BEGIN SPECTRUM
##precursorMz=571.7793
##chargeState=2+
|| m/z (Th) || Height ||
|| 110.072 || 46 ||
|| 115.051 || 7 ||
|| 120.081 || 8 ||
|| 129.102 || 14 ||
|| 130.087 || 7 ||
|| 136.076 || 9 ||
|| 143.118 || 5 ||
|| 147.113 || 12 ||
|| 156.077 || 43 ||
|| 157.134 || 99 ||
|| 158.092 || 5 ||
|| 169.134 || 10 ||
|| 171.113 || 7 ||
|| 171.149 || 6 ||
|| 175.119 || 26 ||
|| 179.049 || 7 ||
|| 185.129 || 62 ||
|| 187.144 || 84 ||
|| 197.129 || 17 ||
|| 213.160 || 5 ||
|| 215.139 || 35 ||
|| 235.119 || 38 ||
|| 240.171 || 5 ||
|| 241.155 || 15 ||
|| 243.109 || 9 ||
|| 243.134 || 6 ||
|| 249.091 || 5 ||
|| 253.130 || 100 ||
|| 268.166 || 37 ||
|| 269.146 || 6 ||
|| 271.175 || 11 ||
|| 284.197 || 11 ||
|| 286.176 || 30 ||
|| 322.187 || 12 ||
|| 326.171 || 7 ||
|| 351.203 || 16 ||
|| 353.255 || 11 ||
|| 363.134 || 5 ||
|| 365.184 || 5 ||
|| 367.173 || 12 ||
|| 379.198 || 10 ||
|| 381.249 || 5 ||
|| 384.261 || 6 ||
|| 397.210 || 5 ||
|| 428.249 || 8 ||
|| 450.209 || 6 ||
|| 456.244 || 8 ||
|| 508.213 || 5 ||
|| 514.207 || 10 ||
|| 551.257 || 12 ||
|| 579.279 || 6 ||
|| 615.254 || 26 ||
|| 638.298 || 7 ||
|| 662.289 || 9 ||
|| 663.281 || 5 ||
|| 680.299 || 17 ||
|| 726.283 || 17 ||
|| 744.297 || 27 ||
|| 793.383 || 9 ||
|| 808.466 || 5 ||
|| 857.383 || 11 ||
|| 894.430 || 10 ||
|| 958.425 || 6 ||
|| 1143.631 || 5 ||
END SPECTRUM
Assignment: ALTLETM[Oxidation]NPH
Confidence: almost certain
Precursor error: +0.3 ppm | Bond coverage: 8 of 9 | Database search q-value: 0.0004 | Cleavage: one end was not made by the enzyme
Fragment annotation: 156.077 = y_1 +H, 253.130 = y_2 +P, 367.173 = y_3 +N, 514.207 = y_4 +M[Oxidation], 615.254 = y_5 +T, 744.297 = y_6 +E, 857.383 = y_7 +L, 958.425 = y_8 +T, 185.129 = b_2 +AL, 286.176 = b_3 +T, 235.119 = y_2-H2O, 450.209 = y_4-CH4SO, 551.257 = y_5-CH4SO, 680.299 = y_6-CH4SO, 726.283 = y_6-H2O, 793.383 = y_7-CH4SO, 894.430 = y_8-CH4SO, 268.166 = b_3-H2O, 381.249 = b_4-H2O, 157.134 = a_2, 187.144 = int(LT-CO), 197.129 = int(LT-H2O), 215.139 = int(LT), 243.134 = int(LE), 249.091 = int(TM[Oxidation]), 363.134 = int(TM[Oxidation]N), 110.072 = immonium H

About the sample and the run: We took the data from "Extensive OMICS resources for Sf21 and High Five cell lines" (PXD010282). Species listed for the study: Spodoptera frugiperda and Trichoplusia ni. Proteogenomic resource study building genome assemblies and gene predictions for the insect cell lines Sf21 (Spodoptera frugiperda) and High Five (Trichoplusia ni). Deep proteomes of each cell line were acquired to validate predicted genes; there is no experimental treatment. Sample details: strain: Sf21; material: cells; extract: tryptic peptides, high pH reversed-phase prefractionated; method: MaxQuant Andromeda peak list, HCD FTMS. Digested with trypsin. Fragments with a clear isotope pattern were recalculated as singly charged ions.